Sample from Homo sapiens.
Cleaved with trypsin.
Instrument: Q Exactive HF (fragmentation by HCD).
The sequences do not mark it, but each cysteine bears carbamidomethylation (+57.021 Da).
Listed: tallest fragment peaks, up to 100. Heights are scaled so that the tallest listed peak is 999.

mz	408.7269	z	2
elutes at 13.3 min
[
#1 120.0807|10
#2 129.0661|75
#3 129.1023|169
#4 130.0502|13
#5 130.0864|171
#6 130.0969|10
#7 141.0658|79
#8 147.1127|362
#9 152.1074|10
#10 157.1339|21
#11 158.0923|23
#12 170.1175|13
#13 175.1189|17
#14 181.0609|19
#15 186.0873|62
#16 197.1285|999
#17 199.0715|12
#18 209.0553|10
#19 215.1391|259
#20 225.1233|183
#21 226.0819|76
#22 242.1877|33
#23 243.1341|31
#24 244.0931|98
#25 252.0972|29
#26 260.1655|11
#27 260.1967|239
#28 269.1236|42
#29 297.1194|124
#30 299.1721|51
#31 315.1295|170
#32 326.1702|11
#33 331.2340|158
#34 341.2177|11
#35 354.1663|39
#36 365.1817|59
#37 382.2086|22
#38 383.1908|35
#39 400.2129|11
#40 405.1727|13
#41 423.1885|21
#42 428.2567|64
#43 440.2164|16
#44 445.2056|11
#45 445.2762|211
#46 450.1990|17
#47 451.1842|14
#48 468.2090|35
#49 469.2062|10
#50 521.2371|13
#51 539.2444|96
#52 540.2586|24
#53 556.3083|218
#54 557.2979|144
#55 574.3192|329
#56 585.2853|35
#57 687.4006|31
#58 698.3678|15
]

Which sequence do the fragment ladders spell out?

Precursor record: m/z 408.7269 | charge 2+ | neutral mass 815.439 Da.

y ladder from the C-terminus, baseline water + proton = 19.018:
y1 147.1127: +128.0949 = K
y2 260.1967: +113.0840 = L/I
y3 331.2340: +71.0373 = A
y4 445.2762: +114.0422 = N
y5 574.3192: +129.0430 = E
y6 687.4006: +113.0814 = L/I
How far from the last y ion to MH+? 129.05 = E

Matched to ELENALK, 815.439 Da calc. The ladders do not distinguish L from I.

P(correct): 99%
Assigned peaks:
| m/z | ion |
|---|---|
| 129.1023 | y1-H2O |
| 130.0864 | y1-NH3 |
| 147.1127 | y1 |
| 158.0923 | int. NA-CO |
| 186.0873 | int. NA |
| 215.1391 | a2 |
| 225.1233 | b2-H2O |
| 226.0819 | int. EN-H2O |
| 242.1877 | y2-H2O |
| 243.1341 | b2 |
| 244.0931 | int. EN |
| 260.1967 | y2 |
| 297.1194 | int. ENA-H2O |
| 299.1721 | int. NAL |
| 315.1295 | int. ENA |
| 331.2340 | y3 |
| 354.1663 | b3-H2O |
| 400.2129 | p-NH3++ |
| 445.2762 | y4 |
| 468.2090 | b4-H2O |
| 539.2444 | b5-H2O |
| 556.3083 | y5-H2O |
| 557.2979 | y5-NH3 |
| 574.3192 | y5 |
| 687.4006 | y6 |